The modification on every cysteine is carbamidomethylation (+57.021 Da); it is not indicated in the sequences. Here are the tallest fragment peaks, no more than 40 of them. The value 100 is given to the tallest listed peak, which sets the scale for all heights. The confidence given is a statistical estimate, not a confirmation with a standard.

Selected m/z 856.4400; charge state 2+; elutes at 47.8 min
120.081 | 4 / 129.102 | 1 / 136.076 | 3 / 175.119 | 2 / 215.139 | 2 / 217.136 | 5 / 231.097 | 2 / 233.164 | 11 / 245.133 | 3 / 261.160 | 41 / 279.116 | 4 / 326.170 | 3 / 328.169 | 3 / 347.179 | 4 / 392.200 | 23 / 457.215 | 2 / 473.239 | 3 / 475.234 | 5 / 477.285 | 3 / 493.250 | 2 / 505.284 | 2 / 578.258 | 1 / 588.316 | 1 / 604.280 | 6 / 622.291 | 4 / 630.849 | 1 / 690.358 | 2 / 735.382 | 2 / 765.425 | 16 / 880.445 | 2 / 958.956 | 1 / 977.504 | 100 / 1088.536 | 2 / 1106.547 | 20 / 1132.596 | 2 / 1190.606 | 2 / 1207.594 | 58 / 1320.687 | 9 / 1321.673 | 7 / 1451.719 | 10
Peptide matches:
1. IFMITEPDGTFITAR	confident, 99%
Mods: none | Formula: C78H122N18O23S | Mass error: +0.2 ppm | Share of listed intensity explained: 85% | Bond coverage: 8 of 14 | Precursor neutral mass: 1710.865 Da | Stretches of unproven order: I1-F2, G9-A14
Fragment matches: imm F 120.08 | y1 175.12 | int(IT) 215.14 | int(MI-CO) 217.14 | int(TE) 231.10 | a2 233.16 | int(MI) 245.13 | b2 261.16 | int(FM) 279.12 | b3 392.20 | int(FMIT) 493.25 | b4 505.28 | b5-H2O 588.32 | y7 765.43 | y8 880.45 | y9 977.50 | y10-H2O 1088.54 | y10 1106.55 | y11 1207.59 | y12 1320.69 | y13 1451.72

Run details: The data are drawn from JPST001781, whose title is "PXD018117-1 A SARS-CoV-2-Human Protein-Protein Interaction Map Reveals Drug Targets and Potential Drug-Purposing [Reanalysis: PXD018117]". Affinity-purification mass spectrometry was used to map physical interactions between 26 SARS-CoV-2 proteins, used as baits, and human host proteins in cultured human cells, to find druggable host factors. The proteins had been digested by trypsin. Instrument: Q Exactive Plus.